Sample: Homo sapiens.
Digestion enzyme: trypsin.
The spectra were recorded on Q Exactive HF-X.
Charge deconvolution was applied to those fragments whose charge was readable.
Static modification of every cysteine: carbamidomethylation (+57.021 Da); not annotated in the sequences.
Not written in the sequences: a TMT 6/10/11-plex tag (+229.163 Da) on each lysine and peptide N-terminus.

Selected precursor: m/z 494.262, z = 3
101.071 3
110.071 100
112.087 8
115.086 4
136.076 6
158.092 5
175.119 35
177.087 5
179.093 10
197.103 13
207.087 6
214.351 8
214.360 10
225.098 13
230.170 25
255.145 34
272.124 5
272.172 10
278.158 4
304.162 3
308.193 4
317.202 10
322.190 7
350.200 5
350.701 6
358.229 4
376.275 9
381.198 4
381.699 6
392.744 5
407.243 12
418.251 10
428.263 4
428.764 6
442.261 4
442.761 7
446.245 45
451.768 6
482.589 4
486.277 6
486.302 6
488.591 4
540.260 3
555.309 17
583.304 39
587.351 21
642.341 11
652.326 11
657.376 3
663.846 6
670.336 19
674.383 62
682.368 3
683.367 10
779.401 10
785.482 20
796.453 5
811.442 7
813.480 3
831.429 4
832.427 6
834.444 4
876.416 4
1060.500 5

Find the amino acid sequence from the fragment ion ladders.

With m/z 494.262 and charge 3+, the precursor has a neutral mass of 1479.764 Da.

y ladder, read from the C-terminal end, beginning with water plus a proton (19.018):
y1 175.119: +156.101 = R
y2 272.172: +97.053 = P
y4 486.302: +214.130 = a gap that could be L/I + T
y5 587.351: +101.049 = T
y6 674.383: +87.032 = S
y7 811.442: +137.059 = H
From the last y ion up to MH+: 669.33 = residues not identified by this step

The b series goes from the N-terminus, and its starting value is a proton (1.007):
b1 317.202: +316.195 = S with the terminal +229.16
b2 446.245: +129.043 = E
b3 583.304: +137.059 = H
b4 670.336: +87.032 = S

These singly charged ions give only part of the sequence: SEHSHST[214.130]PR.

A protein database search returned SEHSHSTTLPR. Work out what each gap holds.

TL accounts for the 214.130 gap (calc. 214.132).
The whole peptide comes to 1479.763 Da, against 1479.764 measured.

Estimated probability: 99%
Peak annotations: [(110.07, "immonium H"), (112.09, "immonium R-17"), (158.09, "y1-17"), (175.12, "y1"), (197.10, "int. HS-28"), (207.09, "int. HS-18"), (225.10, "int. HS"), (230.17, "tag ion"), (255.15, "y2-17"), (272.17, "y2"), (317.20, "b1"), (418.25, "a2"), (446.25, "b2"), (486.30, "y4"), (488.59, "p-17^3"), (555.31, "a3"), (583.30, "b3"), (587.35, "y5"), (642.34, "a4"), (652.33, "b4-18"), (670.34, "b4"), (674.38, "y6"), (811.44, "y7"), (876.42, "b6-18")]